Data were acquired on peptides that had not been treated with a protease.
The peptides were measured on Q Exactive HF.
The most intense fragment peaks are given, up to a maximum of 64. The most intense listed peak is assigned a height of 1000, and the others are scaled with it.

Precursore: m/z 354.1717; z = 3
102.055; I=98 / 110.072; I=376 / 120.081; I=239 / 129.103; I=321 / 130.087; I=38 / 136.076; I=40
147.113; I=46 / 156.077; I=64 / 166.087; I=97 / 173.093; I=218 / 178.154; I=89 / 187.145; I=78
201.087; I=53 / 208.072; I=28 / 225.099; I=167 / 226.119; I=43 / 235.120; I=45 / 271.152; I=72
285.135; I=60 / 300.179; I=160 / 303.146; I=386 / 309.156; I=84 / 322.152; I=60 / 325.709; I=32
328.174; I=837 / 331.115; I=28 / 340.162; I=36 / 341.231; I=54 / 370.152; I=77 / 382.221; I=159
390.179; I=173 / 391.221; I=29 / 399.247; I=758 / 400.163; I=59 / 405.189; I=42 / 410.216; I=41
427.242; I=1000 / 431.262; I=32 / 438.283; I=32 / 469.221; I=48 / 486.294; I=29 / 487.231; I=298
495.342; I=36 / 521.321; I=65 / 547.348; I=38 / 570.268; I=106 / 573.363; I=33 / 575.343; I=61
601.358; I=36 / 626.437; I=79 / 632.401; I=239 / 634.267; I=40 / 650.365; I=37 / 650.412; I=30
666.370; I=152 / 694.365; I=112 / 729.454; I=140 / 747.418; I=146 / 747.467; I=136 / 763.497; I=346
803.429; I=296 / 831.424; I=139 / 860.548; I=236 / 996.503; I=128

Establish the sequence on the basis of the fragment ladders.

The precursor ion at m/z 354.1717 carries charge 3+, so its neutral mass is 1059.493 Da.

For the y series, read from the C-terminus and start from water plus a proton (19.018):
y1 166.087: +147.069 = F
y2 303.146: +137.059 = H
y3 390.179: +87.033 = S
y4 487.231: +97.052 = P
y5 634.267: +147.036 = M(+15.99)
Interval from the last y ion to the full peptide (MH+): 426.23 = an unread stretch

The b series goes from the N-terminus, and its starting value is a proton (1.007):
b2 271.152: +270.145 = a gap consistent with N + R
b3 328.174: +57.022 = G
b4 427.242: +99.068 = V

Putting the steps together: {270.145}GVM(ox)PSHF. This is not a full sequence.

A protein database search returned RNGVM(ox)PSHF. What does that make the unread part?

RN weighs 270.144, for the gap of 270.145.
The peptide's calculated mass is 1059.492 Da.

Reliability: confident, 99%
Fragment annotation: 110.072 is imm H | 120.081 is imm F | 156.077 is b3-17^2+ | 166.087 is y1 | 225.099 is internal SH | 271.152 is b2 | 285.135 is y2-18 | 300.179 is a3 | 303.146 is y2 | 322.152 is internal PSH | 328.174 is b3 | 390.179 is y3 | 399.247 is a4 | 410.216 is b4-17 | 427.242 is b4 | 469.221 is y4-18 | 487.231 is y4 | 570.268 is y5-64 | 634.267 is y5 | 694.365 is b7-64 | 831.424 is b8-64